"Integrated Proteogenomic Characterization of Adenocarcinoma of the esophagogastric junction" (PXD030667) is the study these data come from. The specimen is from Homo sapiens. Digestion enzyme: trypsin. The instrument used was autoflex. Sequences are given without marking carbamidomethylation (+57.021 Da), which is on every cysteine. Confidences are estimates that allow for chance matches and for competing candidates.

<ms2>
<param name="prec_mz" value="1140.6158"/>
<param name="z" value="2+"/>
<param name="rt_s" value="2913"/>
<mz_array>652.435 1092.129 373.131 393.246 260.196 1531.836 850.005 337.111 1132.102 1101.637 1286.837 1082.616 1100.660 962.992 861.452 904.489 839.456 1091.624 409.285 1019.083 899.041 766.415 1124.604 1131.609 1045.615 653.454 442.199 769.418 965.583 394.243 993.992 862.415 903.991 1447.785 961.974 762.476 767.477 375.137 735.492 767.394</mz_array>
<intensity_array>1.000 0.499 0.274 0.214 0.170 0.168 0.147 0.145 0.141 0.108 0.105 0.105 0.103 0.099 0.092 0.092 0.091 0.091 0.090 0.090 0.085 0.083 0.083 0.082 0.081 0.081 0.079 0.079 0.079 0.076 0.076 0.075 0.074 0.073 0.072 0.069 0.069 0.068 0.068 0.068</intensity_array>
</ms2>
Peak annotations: 260.196 [y2]; 652.435 [y6]; 373.131 [b3]; 767.394 [b7]; 1447.785 [b13]; 1286.837 [y12-H3PO4]; 1091.624 [p-H3PO4²⁺]; 1131.609 [p-H2O²⁺]; 1132.102 [p-NH3²⁺]; 393.246 [int PPVV]
Putative peptide: EQDLPLAEAVRPKT[Phospho]PPVVIK (0.90)
Mods: phosphorylation on T14 | Molecular formula: C100H171N26O32P | Error: -5.3 ppm | Explained intensity: 42% | Bonds covered: 5 of 19 | From protein: Synapse-associated protein 1 (SYAP1, Q96A49) | Location: 235-254 | Measured neutral mass: 2279.217 Da | Order not shown by the fragments: E1-D3, L4-A7, E8-K13, P15-V18, I19-K20